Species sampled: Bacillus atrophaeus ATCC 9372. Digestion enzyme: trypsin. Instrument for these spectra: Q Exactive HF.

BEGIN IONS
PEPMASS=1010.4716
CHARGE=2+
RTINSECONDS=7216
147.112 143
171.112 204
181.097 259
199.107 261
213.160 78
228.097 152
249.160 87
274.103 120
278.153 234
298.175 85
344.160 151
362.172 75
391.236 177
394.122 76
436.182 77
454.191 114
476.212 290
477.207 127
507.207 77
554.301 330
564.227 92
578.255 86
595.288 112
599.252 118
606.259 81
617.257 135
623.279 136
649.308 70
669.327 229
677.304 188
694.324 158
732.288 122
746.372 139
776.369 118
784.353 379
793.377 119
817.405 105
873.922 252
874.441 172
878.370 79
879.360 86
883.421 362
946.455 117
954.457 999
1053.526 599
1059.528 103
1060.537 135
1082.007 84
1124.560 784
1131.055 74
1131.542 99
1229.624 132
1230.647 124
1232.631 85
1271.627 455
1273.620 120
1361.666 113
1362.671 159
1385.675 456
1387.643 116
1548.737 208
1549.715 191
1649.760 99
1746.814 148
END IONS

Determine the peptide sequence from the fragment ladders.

The precursor sits at m/z 1010.4716 with charge 2+, so the neutral mass is 2018.929 Da.

y series, read from the C-terminus, beginning at water plus a proton (19.018):
y1 147.112: +128.094 = K
y2 278.153: +131.041 = M
y3 391.236: +113.083 = L/I
y4 554.301: +163.065 = Y
y5 669.327: +115.026 = D
y6 784.353: +115.026 = D
y7 883.421: +99.068 = V
y8 954.457: +71.036 = A
y9 1053.526: +99.069 = V
y10 1124.560: +71.034 = A
y11 1271.627: +147.067 = F
y12 1385.675: +114.048 = N
y13 1548.737: +163.062 = Y
From: last y ion; to: whole peptide (MH+); difference: 471.20 = a stretch that the mass alone does not identify

Sequence with mass gaps: (471.20 Da)YNFAVAVDDYLMK. Read L as L or I.

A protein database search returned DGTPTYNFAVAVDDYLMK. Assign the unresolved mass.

Gap 471.20 -> DGTPT (471.197)
Whole peptide: calculated 2018.930 Da, measured 2018.929.

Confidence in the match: confident, 99%
Matched peaks:
954.457	y_8+
1124.560	y_10+
1053.526	y_9+
1385.675	y_12+
1271.627	y_11+
784.353	y_6+
883.421	y_7+
554.301	y_4+
476.212	internal-PTYN
199.107	internal-TP
181.097	internal-TP-H2O
873.922	y_15++
278.153	y_2+
669.327	y_5+
1548.737	y_13+
171.112	internal-AV
391.236	y_3+
344.160	internal-PTY-H2O
147.112	y_1+
623.279	internal-PTYNF
617.257	b_6-H2O+
732.288	b_7-NH3+
274.103	b_3+
454.191	b_5-H2O+
878.370	b_8-H2O+
507.207	internal-DDYL
394.122	internal-DDY
362.172	internal-PTY